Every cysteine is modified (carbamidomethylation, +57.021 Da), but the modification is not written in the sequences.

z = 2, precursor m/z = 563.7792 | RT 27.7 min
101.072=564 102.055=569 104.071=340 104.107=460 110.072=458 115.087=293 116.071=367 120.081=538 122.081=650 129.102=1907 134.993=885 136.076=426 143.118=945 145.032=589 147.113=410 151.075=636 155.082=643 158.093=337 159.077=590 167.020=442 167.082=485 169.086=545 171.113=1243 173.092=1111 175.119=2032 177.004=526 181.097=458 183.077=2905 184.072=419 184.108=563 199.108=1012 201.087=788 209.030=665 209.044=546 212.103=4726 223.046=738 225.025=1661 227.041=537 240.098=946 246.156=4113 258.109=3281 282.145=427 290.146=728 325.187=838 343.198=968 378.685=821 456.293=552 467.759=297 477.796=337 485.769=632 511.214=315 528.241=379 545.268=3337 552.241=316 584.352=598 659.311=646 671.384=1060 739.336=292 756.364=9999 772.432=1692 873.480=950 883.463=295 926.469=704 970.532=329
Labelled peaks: 102.055 (a1), 143.118 (internal-GL-CO), 158.093 (y1-NH3), 171.113 (internal-GL), 173.092 (a2), 175.119 (y1), 183.077 (b2-H2O), 184.108 (internal-PN-CO), 201.087 (b2), 212.103 (internal-PN), 240.098 (b3-H2O), 246.156 (y2), 258.109 (b3), 325.187 (internal-LPN), 378.685 (y7^2+), 511.214 (internal-PNPSD), 528.241 (y5-NH3), 545.268 (y5), 659.311 (y6), 739.336 (y7-NH3), 756.364 (y7), 926.469 (y9)
Likeliest peptide: EAGLPNPSDAR
Conf.: confident
Elemental formula: C46H75N15O18 | Theoretical neutral mass: 1125.5415 Da | Precursor mass error: +2.1 ppm | Bonds covered: 7 of 10 | Neutral mass: 1125.544 Da | Order taken from the database: E1-A2, P7-D9

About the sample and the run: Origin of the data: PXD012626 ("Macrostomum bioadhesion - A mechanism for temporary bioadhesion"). Source species: Macrostomum lignano. Sample details: strain: DV1. Cleaved with trypsin. The measurements used Q Exactive as the mass spectrometer and HCD for fragmentation.